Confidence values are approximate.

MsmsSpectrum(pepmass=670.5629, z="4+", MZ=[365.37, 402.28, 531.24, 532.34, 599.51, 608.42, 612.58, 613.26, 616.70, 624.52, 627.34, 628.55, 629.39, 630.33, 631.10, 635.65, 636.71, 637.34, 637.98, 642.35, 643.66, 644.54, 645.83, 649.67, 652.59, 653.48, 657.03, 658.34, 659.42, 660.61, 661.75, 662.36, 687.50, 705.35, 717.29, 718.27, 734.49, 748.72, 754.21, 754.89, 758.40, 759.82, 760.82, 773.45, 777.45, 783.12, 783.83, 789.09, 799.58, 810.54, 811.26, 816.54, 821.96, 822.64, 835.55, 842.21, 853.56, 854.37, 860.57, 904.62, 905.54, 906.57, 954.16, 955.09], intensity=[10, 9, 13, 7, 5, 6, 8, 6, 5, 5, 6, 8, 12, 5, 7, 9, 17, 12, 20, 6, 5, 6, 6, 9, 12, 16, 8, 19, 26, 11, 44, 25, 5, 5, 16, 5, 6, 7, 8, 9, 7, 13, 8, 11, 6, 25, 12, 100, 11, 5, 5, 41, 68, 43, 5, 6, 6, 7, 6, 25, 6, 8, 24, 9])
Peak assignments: 402.28 -> y3 +NIR, 531.24 -> y4 +E, 659.42 -> y5 +Q, 773.45 -> y6 +N, 799.58 -> y13^2+, 789.09 -> y19^3+, 821.96 -> y20^3+ +V, 822.64 -> b14^2+, 904.62 -> b15^2+ +Y, 954.16 -> b16^2+ +V, 642.35 -> y5-17, 758.40 -> b7-17, 660.61 -> y5 13C
Sequences that fit: {"TDVSEDKFC[+57.0215]YSKPSYVNQENIR": "99%"}
Modified residues: carbamidomethylation on C9
Formula: C115H175N31O41S
Monoisotopic mass: 2678.2282 Da
Error: -2.1 ppm
Cleavages seen: 9 of 21
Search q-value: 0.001
Measured neutral mass: 2678.222 Da

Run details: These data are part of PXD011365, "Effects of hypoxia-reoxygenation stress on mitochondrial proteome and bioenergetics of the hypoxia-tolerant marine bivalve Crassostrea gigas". Source species: Magallana gigas. The sample: material: gill mitochondria; extract: phosphoprotein-enriched mitochondrial proteins. The proteins underwent trypsin digestion. Fragment tolerance: 0.5 m/z.